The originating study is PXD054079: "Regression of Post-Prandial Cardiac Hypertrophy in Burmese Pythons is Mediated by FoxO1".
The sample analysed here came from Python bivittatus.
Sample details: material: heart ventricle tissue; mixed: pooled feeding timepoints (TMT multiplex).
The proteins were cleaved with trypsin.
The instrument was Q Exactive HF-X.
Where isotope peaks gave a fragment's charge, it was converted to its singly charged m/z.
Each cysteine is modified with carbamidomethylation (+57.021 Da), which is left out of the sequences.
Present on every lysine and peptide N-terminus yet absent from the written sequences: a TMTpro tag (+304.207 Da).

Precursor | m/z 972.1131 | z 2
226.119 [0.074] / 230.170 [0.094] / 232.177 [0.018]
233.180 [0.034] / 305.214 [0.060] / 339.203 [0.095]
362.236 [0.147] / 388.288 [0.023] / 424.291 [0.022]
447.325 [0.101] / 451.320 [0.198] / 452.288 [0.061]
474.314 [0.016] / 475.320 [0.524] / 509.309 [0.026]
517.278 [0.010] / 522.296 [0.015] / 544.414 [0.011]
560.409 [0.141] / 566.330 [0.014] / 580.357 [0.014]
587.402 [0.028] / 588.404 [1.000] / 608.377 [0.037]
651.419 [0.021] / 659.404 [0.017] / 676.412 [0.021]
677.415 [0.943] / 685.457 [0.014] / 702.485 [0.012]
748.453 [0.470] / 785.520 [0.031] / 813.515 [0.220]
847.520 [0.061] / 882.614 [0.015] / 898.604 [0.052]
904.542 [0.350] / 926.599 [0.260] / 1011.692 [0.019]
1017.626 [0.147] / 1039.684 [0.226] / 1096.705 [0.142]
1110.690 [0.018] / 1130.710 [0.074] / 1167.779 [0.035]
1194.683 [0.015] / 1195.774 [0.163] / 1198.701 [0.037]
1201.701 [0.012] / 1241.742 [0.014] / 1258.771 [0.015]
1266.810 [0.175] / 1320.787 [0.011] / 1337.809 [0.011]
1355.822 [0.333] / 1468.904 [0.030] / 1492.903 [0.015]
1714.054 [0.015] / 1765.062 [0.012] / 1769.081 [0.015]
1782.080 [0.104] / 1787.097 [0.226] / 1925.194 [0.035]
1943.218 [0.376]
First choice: GLLPQLIGVAPEK [probable, 85%] / GLLPQLLGVAPEK [unlikely, 10%]
Elemental formula: C78[13C]14H157N17[15N]4O23
Neutral mass: 1942.212 Da
Assigned peaks (top candidate): 451.320 is y1 | 580.357 is y2 | 677.415 is y3 | 748.453 is y4 | 847.520 is y5 | 904.542 is y6 | 1017.626 is y7 | 1130.710 is y8 | 1258.771 is y9 | 1355.822 is y10 | 1468.904 is y11 | 362.236 is b1 | 475.320 is b2 | 588.404 is b3 | 685.457 is b4 | 813.515 is b5 | 926.599 is b6 | 1039.684 is b7 | 1096.705 is b8 | 1195.774 is b9 | 1266.810 is b10 | 1492.903 is b12 | 659.404 is y3-18 | 1241.742 is y9-17 | 1337.809 is y10-18 | 447.325 is a2 | 560.409 is a3 | 785.520 is a5 | 898.604 is a6 | 1011.692 is a7 | 1167.779 is a9 | 1943.218 is parent | 226.119 is int PQ | 339.203 is int LPQ | 452.288 is int LLPQ | 509.309 is int PQLIG | 608.377 is int PQLIGV | 305.214 is cleaved tag